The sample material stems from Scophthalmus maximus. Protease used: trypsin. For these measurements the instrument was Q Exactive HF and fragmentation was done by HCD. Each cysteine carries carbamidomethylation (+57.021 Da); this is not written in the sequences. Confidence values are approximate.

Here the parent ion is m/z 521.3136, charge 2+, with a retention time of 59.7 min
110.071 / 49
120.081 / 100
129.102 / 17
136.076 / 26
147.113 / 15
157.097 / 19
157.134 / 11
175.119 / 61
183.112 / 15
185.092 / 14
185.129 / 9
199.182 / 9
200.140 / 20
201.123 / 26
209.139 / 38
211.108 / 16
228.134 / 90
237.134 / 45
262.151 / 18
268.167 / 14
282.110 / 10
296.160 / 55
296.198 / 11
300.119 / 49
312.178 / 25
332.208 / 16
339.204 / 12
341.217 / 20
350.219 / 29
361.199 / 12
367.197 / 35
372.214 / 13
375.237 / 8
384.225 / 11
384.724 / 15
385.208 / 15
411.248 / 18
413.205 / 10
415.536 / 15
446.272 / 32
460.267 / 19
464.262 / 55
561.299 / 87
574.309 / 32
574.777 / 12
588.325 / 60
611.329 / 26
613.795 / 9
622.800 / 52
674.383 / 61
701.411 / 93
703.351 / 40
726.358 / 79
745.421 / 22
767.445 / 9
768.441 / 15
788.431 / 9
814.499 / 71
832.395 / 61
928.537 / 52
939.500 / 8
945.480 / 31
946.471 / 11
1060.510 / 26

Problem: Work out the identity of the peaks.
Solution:
175.119: y1
361.199: y2
460.267: y3
588.325: y4
701.411: y5
814.499: y6
928.537: y7
228.134: b2
341.217: b3
211.108: b2-NH3
200.140: a2

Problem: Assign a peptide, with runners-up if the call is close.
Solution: INILQVWR
Probability: 99%
Competing matches: none found

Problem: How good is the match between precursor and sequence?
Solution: Computed m/z 521.3138, giving -0.4 ppm error.

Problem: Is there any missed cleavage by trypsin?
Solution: Zero missed sites.

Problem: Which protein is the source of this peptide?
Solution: Glycine--tRNA ligase (F2P81_019153, A0A6A4RYW4), residues 793 to 800 (other genes whose proteins hold it: 1).